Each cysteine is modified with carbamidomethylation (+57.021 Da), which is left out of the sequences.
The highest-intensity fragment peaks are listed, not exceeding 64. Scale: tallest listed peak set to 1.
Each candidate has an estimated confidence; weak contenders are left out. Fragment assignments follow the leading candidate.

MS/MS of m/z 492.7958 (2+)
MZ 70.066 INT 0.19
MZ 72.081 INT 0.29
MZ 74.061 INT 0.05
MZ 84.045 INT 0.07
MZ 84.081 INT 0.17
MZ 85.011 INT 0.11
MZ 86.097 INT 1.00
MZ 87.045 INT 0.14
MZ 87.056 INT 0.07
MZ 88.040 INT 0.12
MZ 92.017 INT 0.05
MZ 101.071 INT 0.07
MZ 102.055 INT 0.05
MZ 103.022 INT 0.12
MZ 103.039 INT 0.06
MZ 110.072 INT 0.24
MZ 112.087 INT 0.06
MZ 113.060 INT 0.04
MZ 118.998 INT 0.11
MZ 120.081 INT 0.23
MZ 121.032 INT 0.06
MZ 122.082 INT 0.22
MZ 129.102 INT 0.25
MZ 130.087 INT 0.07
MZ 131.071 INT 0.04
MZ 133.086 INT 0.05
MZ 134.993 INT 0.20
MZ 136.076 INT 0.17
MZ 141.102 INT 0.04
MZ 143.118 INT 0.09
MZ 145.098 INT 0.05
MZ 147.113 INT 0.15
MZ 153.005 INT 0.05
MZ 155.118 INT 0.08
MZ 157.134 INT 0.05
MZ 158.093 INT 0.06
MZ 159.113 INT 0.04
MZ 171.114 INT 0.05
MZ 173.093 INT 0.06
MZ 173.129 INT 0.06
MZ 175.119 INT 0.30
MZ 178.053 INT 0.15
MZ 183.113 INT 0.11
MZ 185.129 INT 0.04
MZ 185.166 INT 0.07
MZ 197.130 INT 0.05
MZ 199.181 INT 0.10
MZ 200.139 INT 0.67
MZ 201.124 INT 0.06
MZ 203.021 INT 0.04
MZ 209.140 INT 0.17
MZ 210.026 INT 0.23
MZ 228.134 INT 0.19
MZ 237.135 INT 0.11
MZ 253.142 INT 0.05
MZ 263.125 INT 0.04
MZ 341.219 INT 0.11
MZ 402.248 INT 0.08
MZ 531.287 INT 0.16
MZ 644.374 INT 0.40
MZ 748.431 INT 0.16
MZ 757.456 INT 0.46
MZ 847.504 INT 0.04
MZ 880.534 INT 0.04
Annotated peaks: y1+ at 175.12 | y3+ at 402.25 | y4+ at 531.29 | y5+ at 644.37 | y6+ at 757.46 | b2+ at 228.13 | b3+ at 341.22 | y1-NH3+ at 158.09 | a1+ at 87.06 | a2+ at 200.14 | immonium E-H2O at 84.05 | immonium L/I at 86.10 | immonium E at 102.06 | immonium R-NH3 at 112.09
Ranked matches:
#1 NLLLENIR [0.99]
PTMs: none
Calculated mass: 983.5764 Da
Precursor mass error: +0.7 ppm
Explained intensity: 41%
Cleavages seen: 5 of 7
Source protein: Boron transporter 1 (BOR1, P53838)
Order taken from the database: N1-L2, N6-I7

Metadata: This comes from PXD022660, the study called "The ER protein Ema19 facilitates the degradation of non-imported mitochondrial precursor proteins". Organisms in this study: Chlamydomonas reinhardtii and Saccharomyces cerevisiae. Recorded for this sample: material: cell lysate; medium: full medium with 2% glucose; extract: GFP-Trap co-immunoprecipitation, on-bead tryptic digest. The protease used was trypsin. Analysis was carried out on Q Exactive HF. Fragment peaks have been charge-reduced to 1+ wherever their charge could be determined.